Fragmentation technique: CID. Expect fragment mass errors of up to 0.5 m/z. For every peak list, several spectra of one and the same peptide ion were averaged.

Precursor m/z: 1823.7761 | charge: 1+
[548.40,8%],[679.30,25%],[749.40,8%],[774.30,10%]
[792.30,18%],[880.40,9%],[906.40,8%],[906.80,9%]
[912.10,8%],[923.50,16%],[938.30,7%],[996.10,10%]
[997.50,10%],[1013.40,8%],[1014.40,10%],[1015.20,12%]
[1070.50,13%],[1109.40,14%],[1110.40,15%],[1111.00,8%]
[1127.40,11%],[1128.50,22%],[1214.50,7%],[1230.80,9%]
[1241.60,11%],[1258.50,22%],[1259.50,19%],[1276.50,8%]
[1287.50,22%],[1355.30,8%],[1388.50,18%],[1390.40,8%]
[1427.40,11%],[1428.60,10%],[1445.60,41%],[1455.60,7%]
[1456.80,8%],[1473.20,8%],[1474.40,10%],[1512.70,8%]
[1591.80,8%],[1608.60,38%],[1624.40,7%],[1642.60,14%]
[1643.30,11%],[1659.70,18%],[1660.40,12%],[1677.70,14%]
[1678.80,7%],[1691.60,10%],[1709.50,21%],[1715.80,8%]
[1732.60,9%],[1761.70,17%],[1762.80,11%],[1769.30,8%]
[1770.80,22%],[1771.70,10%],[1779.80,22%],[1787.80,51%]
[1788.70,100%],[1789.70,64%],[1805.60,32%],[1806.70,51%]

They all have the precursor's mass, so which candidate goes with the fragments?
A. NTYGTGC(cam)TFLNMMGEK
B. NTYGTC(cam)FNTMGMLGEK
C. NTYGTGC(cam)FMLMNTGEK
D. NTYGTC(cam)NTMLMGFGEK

Result: C, NTYGTGC(cam)FMLMNTGEK.

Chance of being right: 0.99
Labelled peaks: y6 at 679.30; y7-H2O at 774.30; y7 at 792.30; y8-NH3 at 906.40; y8 at 923.50; b9-H2O at 1014.40; y9 at 1070.50; b10-H2O at 1127.40; b11-H2O at 1258.50; b11-H2O isotope at 1259.50; b11 at 1276.50; y11 at 1287.50; y12 at 1388.50; y13 at 1445.60; y14 at 1608.60; b15-H2O at 1659.70; b15 at 1677.70; b15 isotope at 1678.80; y15-H2O at 1691.60; y15 at 1709.50; p-H2O at 1805.60; p-NH3 at 1806.70